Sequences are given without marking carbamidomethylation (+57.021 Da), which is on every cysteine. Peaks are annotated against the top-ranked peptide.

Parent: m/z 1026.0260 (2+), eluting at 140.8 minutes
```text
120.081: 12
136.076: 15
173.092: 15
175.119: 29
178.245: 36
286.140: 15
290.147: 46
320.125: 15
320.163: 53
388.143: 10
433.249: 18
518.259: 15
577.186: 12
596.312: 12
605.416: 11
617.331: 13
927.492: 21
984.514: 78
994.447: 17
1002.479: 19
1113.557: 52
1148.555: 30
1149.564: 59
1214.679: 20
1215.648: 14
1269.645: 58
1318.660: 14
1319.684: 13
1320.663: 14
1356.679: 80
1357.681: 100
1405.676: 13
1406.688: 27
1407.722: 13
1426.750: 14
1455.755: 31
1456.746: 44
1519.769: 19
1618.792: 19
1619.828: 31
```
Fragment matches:
175.119,y1+
290.147,y2+
518.259,y4+
617.331,y5+
927.492,y8+
984.514,y9+
1113.557,y10+
1269.645,y12+
1356.679,y13+
1455.755,y14+
1618.792,y15+
173.092,b2+
320.163,b3+
433.249,b4+
596.312,b5+
388.143,y3-NH3+
286.140,int(GVE)
120.081,imm. F
136.076,imm. Y
1357.681,y13+ isotope
1456.746,y14+ isotope
Likeliest peptide: TAFLYVSGVEGPNVVLDDR (very high, 99%)
PTMs: none
Formula: C92H143N23O30
Calculated monoisotopic mass: 2050.0371 Da
Share of listed intensity explained: 65%
Cleavages seen: 13 of 18
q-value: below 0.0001
Protein's organism: Caenorhabditis elegans
Neutral mass: 2050.037 Da
Order taken from the database: T1-A2, G8-V9, P12-V14, L16-D17

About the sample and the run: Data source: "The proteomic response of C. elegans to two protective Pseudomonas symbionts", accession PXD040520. The sample derives from Caenorhabditis elegans. Digestion protease: trypsin. Data were collected with HCD fragmentation on Orbitrap Fusion Lumos.